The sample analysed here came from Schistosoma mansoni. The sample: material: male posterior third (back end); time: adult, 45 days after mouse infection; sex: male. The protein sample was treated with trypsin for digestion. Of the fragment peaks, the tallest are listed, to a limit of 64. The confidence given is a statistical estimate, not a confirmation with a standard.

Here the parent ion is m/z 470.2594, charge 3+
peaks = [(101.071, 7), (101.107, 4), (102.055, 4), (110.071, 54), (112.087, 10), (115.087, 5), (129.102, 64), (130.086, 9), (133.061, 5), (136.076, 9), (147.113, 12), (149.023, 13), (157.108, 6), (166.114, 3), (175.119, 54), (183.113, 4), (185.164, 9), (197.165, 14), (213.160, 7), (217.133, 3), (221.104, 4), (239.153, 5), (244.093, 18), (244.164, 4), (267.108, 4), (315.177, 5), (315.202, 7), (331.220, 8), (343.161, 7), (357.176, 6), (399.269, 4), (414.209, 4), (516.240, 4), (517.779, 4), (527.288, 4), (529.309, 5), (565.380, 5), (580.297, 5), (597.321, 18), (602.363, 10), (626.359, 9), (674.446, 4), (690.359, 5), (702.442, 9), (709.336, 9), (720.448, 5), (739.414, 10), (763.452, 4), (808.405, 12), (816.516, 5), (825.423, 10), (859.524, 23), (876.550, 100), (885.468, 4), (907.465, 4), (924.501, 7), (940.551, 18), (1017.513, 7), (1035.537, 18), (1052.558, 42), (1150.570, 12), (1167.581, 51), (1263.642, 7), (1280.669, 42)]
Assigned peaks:
| m/z | ion |
|---|---|
| 175.12 | y1 +R |
| 331.22 | y2 +R |
| 166.11 | y2 2+ |
| 597.32 | y4 +HE |
| 924.50 | y7 +VVE |
| 1052.56 | y8 +Q |
| 1167.58 | y9 +D |
| 1280.67 | y10 +I |
| 157.11 | y1-H2O |
| 580.30 | y4-NH3 |
| 709.34 | y5-NH3 |
| 808.41 | y6-NH3 |
| 907.47 | y7-NH3 |
| 1035.54 | y8-NH3 |
| 517.78 | y8-H2O 2+ |
| 1263.64 | y10-NH3 |
| 101.11 | a1 |
| 244.09 | internal DQ |
| 267.11 | internal EH |
| 343.16 | internal DQV |
| 357.18 | internal IDQ |
| 101.07 | imm. Q |
| 102.06 | imm. E |
| 110.07 | imm. H |
| 112.09 | imm. R-NH3 |
Candidate peptides:
#1 KIDQVVEHERR - 99%
Formula: C59H101N21O19
Protein: Protein sleepless (G4LZC5)
Protein positions: 71-81
Measured neutral mass: 1407.756 Da
Order taken from the database: V5-E7, H8-E9